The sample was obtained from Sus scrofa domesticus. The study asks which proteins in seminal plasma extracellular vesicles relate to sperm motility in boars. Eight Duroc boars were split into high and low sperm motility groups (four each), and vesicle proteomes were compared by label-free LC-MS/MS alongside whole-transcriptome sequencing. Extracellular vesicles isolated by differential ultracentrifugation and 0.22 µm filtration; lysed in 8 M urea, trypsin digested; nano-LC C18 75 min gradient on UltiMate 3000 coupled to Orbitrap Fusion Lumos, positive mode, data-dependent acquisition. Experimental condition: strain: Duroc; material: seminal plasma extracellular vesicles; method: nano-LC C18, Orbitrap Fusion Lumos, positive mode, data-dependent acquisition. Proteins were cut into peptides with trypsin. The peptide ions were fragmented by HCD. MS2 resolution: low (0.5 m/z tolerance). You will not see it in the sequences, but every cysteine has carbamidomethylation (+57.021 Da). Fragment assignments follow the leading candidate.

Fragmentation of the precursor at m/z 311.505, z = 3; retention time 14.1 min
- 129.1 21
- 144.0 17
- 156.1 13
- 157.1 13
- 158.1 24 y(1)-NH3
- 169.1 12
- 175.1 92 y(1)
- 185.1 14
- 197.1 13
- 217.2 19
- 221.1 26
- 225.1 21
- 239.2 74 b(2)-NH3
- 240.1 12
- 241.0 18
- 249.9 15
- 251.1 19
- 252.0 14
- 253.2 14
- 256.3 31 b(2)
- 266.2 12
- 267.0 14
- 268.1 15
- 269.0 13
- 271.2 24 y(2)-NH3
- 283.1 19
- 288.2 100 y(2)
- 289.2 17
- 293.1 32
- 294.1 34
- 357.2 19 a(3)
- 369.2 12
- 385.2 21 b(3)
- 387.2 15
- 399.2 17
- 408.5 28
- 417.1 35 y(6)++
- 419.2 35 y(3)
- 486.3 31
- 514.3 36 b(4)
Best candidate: VREEMLR
Posterior probability: 99%
Modifications: none
Chemical formula: C38H69N13O12S
Cleavages seen: 6 of 6
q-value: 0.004
Source protein: Na(+)/H(+) exchange regulatory cofactor NHE-RF1 (A0A480M1R3)
Position in protein: 176-182
Cleavage: one end was not made by the enzyme